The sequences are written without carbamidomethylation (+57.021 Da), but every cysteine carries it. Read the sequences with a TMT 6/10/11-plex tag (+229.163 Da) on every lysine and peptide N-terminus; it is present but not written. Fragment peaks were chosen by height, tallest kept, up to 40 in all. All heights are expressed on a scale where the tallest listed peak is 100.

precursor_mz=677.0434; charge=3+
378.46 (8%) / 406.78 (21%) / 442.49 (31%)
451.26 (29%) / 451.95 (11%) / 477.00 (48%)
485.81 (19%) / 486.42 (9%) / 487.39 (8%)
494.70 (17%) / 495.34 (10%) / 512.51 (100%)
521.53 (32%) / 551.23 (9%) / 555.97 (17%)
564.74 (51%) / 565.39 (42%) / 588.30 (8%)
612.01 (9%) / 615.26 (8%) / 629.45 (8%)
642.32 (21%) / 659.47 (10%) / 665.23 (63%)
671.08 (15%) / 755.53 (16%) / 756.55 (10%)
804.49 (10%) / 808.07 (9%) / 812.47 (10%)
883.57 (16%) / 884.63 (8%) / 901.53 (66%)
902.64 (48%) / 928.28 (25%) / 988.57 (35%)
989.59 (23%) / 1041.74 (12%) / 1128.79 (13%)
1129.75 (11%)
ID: LDALLGASASPSETAQLR
Reliability: 99%
Modified residues: only the fixed ones
Matched intensity: 71%
Bonds covered: 10 of 17
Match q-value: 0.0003
Protein's organism: Paratrimastix pyriformis
Observed mass: 2028.108 Da
Order not shown by the fragments: L1-L4, S8-A9, S12-E13, A15-L17
Matched peaks: 378.46 b5^2; 442.49 b7^2; 451.26 y8^2; 485.81 y9-H2O^2 or b8^2; 487.39 y4; 494.70 y9^2; 512.51 b9-H2O^2; 521.53 b9^2; 555.97 b10-H2O^2; 564.74 b10^2; 588.30 y5; 642.32 b4; 671.08 parent-H2O^3; 755.53 b5; 756.55 b5 iso1; 804.49 y7; 812.47 b6; 883.57 b7; 884.63 b7 iso1; 901.53 y8; 902.64 y8 iso1; 928.28 b17^2; 988.57 y9; 989.59 y9 iso1; 1041.74 b9; 1128.79 b10

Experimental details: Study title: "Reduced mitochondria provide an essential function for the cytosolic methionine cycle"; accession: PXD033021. This sample is of Paratrimastix pyriformis origin. The peptides result from digestion with trypsin. Tandem mass spectra were obtained on Orbitrap Fusion by means of CID fragmentation. Low-resolution MS/MS; allow 0.5 m/z on fragment masses.